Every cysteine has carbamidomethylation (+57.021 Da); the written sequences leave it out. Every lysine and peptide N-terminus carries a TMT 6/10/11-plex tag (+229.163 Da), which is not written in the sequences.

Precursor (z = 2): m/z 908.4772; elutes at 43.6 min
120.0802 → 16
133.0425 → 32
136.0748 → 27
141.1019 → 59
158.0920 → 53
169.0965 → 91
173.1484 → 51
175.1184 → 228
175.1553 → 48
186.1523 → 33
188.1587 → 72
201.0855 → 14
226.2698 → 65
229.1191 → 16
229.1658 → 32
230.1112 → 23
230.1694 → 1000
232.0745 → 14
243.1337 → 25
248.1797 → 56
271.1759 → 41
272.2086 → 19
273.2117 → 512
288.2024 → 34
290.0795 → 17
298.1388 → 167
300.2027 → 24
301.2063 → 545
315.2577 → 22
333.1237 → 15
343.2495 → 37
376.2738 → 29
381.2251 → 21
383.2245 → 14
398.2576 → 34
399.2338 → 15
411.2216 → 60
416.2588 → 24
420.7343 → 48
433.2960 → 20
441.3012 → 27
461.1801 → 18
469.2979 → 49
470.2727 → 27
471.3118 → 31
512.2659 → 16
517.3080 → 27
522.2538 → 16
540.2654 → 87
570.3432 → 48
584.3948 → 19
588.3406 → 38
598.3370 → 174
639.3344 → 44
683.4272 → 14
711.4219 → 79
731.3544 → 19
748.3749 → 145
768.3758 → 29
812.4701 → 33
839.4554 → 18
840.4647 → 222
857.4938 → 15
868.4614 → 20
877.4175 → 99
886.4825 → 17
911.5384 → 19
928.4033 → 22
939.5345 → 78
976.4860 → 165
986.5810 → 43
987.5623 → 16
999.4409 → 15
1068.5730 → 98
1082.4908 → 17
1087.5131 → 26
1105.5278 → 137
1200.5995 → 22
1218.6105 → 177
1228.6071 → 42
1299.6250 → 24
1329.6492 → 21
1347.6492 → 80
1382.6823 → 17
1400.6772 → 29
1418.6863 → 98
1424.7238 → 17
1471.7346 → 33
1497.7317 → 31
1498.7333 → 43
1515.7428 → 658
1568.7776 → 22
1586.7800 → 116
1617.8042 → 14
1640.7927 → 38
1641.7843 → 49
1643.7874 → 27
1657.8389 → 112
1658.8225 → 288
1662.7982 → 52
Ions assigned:
ion	m/z
immonium C(cam)	133.04
int. PA-CO	141.10
y(1)-NH3	158.09
int. PA	169.10
y(1)	175.12
int. AE	201.09
int. EV	229.12
int. TQ	230.11
intact tag	230.17
int. CA	232.07
int. EL	243.13
y(2)-NH3	271.18
a(1)	273.21
y(2)	288.20
int. EC	290.08
int. PAE	298.14
b(1)	301.21
int. CAT	333.12
b(2)	398.26
y(3)-NH3	399.23
int. PAEL	411.22
y(3)	416.26
a(3)	441.30
int. CATQ	461.18
b(3)	469.30
y(4)	517.31
int. PAELE	540.27
a(4)	570.34
y(5)	588.34
b(4)	598.34
int. PAELEV	639.33
a(5)	683.43
b(5)	711.42
y(6)-NH3	731.35
y(6)	748.37
a(6)	812.47
b(6)	840.46
y(7)	877.42
a(7)	911.54
b(7)	939.53
y(8)	976.49
b(8)	1068.57
y(9)-H2O	1087.51
y(9)	1105.53
y(10)-H2O	1200.60
y(10)	1218.61
b(9)	1228.61
y(11)-H2O	1329.65
y(11)	1347.65
b(11)-H2O	1382.68
b(11)	1400.68
y(12)	1418.69
y(13)-H2O	1497.73
y(13)-H2O isotope	1498.73
y(13)	1515.74
Top hit: APAELEVECATQLR (prob. 99%)
Modified residues: only the fixed ones; Precursor error: -0.1 ppm; Share of listed intensity explained: 77%; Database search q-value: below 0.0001; Protein match: Phorbol-12-myristate-13-acetate-induced protein 1 (PMAIP1, Q13794); Precursor neutral mass: 1814.940 Da; Order not fixed by the main ion series: none

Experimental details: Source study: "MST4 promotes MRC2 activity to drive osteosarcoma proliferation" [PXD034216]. Organism(s): Homo sapiens. Sample details: strain: SaOS-2; material: osteosarcoma cells; tmt mix: MST4 overexpression and empty vector control, three replicates each. The peptides come from proteins digested with trypsin. Precursors were fragmented using HCD; instrument: Orbitrap Fusion.